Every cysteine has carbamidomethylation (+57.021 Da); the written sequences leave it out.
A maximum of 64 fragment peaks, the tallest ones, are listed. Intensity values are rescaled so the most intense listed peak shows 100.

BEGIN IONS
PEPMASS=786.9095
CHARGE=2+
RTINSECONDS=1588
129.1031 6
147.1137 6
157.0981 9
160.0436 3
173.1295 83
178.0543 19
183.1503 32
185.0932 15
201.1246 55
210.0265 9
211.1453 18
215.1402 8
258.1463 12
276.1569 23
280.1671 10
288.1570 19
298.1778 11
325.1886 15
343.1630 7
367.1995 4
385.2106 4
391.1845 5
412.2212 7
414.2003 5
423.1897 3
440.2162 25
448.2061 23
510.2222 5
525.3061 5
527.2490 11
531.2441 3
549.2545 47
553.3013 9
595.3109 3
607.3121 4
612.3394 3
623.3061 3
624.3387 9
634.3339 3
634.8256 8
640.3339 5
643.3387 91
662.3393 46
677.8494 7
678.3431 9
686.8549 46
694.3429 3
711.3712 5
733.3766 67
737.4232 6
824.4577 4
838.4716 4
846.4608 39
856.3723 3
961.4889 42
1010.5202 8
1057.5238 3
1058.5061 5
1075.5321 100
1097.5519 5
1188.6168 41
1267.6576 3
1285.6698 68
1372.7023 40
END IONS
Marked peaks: y(1) +K = 147.1137 | y(2) +E = 276.1569 | y(3) +D = 391.1845 | y(4) +G = 448.2061 | y(5) +T = 549.2545 | y(6) +L = 662.3393 | y(7) +A = 733.3766 | y(8) +L = 846.4608 | y(9) +D = 961.4889 | y(10) +N = 1075.5321 | y(11) +L = 1188.6168 | y(12) +P = 1285.6698 | y(12)²⁺ = 643.3387 | y(13) +S = 1372.7023 | y(13)²⁺ = 686.8549 | b(2) +SI = 201.1246 | b(3) +S = 288.1570 | b(4) +P = 385.2106 | b(6) +LN = 612.3394 | y(1)-H2O = 129.1031 | y(2)-H2O = 258.1463 | y(5)-H2O = 531.2441 | y(10)-H2O = 1057.5238 | y(10)-NH3 = 1058.5061 | y(12)-H2O = 1267.6576 | y(12)-H2O²⁺ = 634.3339 | y(12)-NH3²⁺ = 634.8256 | y(13)-H2O²⁺ = 677.8494 | y(13)-NH3²⁺ = 678.3431 | b(4)-H2O = 367.1995 | b(6)-NH3 = 595.3109 | a(2) = 173.1295 | internal-SP-CO = 157.0981 | internal-PL-CO = 183.1503 | internal-SP = 185.0932 | internal-PL = 211.1453 | internal-LT = 215.1402 | internal-ISP-H2O = 280.1671 | internal-ISP = 298.1778 | internal-PLN = 325.1886 | internal-LND = 343.1630 | internal-SPLN = 412.2212 | internal-NDLA = 414.2003 | internal-PLND = 440.2162 | internal-PLNDL = 553.3013 | internal-PLNDLA = 624.3387
Sequence: SISPLNDLALTGDEK (confidence 99%)
Modified residues: none | Formula: C67H113N17O26 | Calculated monoisotopic mass: 1571.8043 Da | Mass error: +0.1 ppm | Matched intensity: 91%

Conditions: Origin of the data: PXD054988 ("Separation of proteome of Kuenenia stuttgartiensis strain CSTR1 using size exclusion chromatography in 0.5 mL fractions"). In terms of species, the sample is from Candidatus Kuenenia stuttgartensis. The sample: run type: fraction series; strain: CSTR1; material: cell extract; extract: size exclusion fraction F18 (0.5 mL); fraction: F18. Digest: trypsin. Run on Orbitrap Fusion, fragmented with HCD.